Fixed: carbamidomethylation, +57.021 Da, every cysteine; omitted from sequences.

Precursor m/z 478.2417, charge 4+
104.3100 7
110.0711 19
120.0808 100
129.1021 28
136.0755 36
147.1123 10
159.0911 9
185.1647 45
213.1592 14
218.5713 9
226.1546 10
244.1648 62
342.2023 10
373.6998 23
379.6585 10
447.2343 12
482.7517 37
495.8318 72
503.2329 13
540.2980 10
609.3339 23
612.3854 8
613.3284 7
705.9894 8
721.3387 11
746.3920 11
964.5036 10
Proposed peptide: VLENDDFIAFHDLHPK
Estimated probability: 99%
PTMs: none; Molecular formula: C88H128N22O26; Mass error: +0.4 ppm; Intensity explained: 70%; Bond coverage: 8 of 15; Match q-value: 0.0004; Neutral mass: 1908.938 Da; Stretches of unproven order: V1-L2, N4-I8, D12-H14
Fragment annotation:
* 110.0711 = immonium H
* 120.0808 = immonium F
* 129.1021 = y1-H2O
* 147.1123 = y1
* 185.1647 = a2
* 213.1592 = b2
* 226.1546 = y2-H2O
* 244.1648 = y2
* 342.2023 = b3
* 373.6998 = y6^2
* 447.2343 = y7^2
* 482.7517 = y8^2
* 503.2329 = int HDLH
* 609.3339 = y5
* 746.3920 = y6
* 964.5036 = y8

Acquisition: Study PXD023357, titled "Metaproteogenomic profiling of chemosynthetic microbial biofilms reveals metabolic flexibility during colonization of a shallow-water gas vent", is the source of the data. Proteins extracted in Laemmli buffer with DTT, sonication, 95 °C, then urea; SDS-PAGE in-gel tryptic digest; label-free nanoLC-MS/MS on C18 with Q Exactive HF, data-dependent top-20 HCD; X!Tandem search against metagenomes. Experimental condition: organism: microbial mat metagenome (Epsilon- and Gammaproteobacteria); material: filamentous microbial biofilm; setting: shallow-water marine gas vent, about 3 m depth; extract: total protein, Laemmli buffer and urea, in-gel trypsin digest; method: label-free nanoLC-MS/MS, C18, Q Exactive HF, data-dependent acquisition. Enzyme used for proteolysis: trypsin.